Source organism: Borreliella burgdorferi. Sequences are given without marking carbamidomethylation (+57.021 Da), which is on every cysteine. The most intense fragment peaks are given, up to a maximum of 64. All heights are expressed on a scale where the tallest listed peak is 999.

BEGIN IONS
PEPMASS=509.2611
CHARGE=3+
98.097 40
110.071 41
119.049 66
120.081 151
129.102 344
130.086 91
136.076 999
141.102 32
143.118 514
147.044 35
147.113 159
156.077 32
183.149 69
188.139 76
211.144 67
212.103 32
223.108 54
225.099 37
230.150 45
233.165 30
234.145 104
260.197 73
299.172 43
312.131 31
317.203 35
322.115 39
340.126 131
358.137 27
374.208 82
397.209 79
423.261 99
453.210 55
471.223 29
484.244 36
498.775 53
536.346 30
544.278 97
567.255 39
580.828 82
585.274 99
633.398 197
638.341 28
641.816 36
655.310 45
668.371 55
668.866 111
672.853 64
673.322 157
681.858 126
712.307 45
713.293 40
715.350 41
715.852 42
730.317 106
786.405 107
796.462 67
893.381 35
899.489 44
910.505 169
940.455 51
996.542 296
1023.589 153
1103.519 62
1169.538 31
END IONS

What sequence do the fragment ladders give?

For the precursor at m/z 509.2611 in charge state 3+, the neutral mass is 1524.761 Da.

y ions: C-terminus first, starting mass water plus a proton (19.018):
y1 147.113: +128.095 = K
y2 260.197: +113.084 = L/I
y3 423.261: +163.064 = Y
y4 536.346: +113.085 = L/I
y5 633.398: +97.052 = P
y6 796.462: +163.064 = Y
y7 910.505: +114.043 = N
y8 1023.589: +113.084 = L/I
Final y -> MH+: 502.18 = a stretch of undetermined residues

The b ladder begins at 1.007 (a proton) and is read from the N-terminus:
b? 730.317: +729.310 = a stretch of undetermined residues
b? 893.381: +163.064 = Y
b? 1103.519: +210.138 = tentatively L/I + P, order unknown
Delta (MH+ - H2O - last b): 404.24 = a stretch of undetermined residues

Putting the steps together: <502.18>LNYPLYLK. This is not a full sequence. Mass does not tell L from I, so L stands for either.

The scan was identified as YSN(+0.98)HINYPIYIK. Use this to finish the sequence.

The gap of 502.18 is YSN(+0.98)H, calculated 502.181.
Calculated mass 1524.761 Da; observed 1524.761 Da.

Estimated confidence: very strong, 99%
Peak assignments:
* 110.071 = immonium H
* 129.102 = y1-H2O
* 130.086 = y1-NH3
* 136.076 = immonium Y
* 147.113 = y1
* 183.149 = int(PI-CO)
* 211.144 = int(PI)
* 223.108 = a2
* 260.197 = y2
* 317.203 = y5++
* 322.115 = int(SN(+0.98)H-H2O)
* 340.126 = int(SN(+0.98)H)
* 374.208 = int(YPI)
* 423.261 = y3
* 453.210 = int(SN(+0.98)HI)
* 536.346 = y4
* 580.828 = y9++
* 633.398 = y5
* 638.341 = y10++
* 672.853 = y11-H2O++
* 681.858 = y11++
* 712.307 = b6-H2O
* 713.293 = b6-NH3
* 730.317 = b6
* 796.462 = y6
* 893.381 = b7
* 910.505 = y7
* 1023.589 = y8
* 1103.519 = b9